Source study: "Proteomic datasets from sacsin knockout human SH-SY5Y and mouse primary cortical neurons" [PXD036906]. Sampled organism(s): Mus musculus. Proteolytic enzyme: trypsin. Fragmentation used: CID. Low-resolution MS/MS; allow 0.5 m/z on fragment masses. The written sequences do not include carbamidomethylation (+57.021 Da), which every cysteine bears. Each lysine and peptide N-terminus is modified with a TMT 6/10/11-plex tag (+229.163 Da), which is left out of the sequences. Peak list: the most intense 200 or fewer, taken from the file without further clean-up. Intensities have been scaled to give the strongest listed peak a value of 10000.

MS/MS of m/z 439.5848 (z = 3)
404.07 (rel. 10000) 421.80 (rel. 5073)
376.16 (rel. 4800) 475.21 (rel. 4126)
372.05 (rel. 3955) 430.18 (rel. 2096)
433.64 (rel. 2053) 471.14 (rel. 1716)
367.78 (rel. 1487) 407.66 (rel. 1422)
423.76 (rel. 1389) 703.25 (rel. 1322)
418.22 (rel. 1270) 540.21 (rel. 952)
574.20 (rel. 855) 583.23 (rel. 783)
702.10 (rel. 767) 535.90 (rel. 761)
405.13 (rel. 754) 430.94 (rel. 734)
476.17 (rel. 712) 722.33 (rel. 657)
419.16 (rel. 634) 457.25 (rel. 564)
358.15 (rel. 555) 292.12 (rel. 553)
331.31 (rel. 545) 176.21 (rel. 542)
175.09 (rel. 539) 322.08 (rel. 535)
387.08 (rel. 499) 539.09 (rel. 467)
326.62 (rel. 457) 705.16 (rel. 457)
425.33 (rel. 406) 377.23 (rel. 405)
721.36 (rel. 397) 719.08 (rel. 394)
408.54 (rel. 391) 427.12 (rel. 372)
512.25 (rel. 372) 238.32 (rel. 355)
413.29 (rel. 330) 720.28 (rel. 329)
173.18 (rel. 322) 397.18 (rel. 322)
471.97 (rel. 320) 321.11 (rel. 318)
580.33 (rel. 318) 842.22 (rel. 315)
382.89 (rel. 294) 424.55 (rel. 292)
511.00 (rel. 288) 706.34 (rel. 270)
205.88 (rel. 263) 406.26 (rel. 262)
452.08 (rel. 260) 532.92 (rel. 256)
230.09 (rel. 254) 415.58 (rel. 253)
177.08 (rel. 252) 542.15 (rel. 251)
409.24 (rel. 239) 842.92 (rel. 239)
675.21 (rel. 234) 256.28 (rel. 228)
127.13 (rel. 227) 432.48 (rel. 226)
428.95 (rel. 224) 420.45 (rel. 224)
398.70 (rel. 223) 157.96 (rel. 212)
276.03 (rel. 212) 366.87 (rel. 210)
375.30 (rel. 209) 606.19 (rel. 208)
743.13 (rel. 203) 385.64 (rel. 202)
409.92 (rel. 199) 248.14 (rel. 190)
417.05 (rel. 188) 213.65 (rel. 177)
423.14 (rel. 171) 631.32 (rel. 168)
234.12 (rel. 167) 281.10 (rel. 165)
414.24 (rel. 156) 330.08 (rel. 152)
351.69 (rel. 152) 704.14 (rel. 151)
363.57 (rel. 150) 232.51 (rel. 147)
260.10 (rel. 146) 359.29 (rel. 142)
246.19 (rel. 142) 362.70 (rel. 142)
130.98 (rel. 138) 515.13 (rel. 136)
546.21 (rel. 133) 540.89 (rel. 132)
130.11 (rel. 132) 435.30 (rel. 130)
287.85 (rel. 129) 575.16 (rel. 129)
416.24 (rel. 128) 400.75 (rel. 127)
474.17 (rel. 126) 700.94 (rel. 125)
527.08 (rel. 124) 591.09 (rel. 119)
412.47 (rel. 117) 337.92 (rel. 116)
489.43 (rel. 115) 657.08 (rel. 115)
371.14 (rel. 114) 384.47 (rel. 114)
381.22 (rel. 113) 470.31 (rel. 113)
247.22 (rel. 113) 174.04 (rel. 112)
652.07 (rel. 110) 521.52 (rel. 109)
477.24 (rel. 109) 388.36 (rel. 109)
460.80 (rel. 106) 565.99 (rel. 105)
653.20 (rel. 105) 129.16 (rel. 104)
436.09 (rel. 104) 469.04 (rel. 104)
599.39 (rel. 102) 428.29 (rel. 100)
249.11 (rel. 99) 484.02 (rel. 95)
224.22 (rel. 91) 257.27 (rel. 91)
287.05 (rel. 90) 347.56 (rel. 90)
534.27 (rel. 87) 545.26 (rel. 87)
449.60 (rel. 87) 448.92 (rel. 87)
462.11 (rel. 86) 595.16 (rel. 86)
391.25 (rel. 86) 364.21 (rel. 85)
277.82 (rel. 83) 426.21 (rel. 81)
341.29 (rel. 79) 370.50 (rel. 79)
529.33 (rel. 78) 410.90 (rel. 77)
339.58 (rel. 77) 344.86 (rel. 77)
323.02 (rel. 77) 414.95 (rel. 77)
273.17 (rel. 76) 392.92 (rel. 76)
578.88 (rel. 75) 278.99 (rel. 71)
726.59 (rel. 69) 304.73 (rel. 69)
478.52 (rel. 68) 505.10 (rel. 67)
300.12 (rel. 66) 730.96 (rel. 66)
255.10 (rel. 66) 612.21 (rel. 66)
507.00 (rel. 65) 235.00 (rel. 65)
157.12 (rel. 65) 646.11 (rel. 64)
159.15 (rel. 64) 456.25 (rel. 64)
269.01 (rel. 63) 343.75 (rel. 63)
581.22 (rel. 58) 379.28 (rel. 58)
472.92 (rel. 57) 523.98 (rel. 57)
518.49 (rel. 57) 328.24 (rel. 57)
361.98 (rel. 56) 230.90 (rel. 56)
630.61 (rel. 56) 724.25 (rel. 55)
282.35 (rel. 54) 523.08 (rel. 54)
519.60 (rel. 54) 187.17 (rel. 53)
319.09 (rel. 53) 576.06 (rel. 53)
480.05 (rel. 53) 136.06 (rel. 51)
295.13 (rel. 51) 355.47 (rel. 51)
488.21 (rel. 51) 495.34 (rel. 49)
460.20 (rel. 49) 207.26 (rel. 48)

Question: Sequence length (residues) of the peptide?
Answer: A total of 7 residues.

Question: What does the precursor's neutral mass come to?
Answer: 1315.733 Da, obtained as 3 × (m/z − 1.00728).

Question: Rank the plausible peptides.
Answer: HSECVVK - 95%

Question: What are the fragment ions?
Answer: 367.78 = y4++ | 372.05 = b4++ | 376.16 = y1+ | 377.23 = y1+ 13C | 421.80 = b5++ | 433.64 = p-H2O+++ | 471.14 = b6++ | 475.21 = y2+ | 476.17 = y2+ 13C | 574.20 = y3+ | 575.16 = y3+ 13C | 583.23 = b3+ | 842.22 = b5+

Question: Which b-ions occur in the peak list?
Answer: b3, b4, b5 and b6.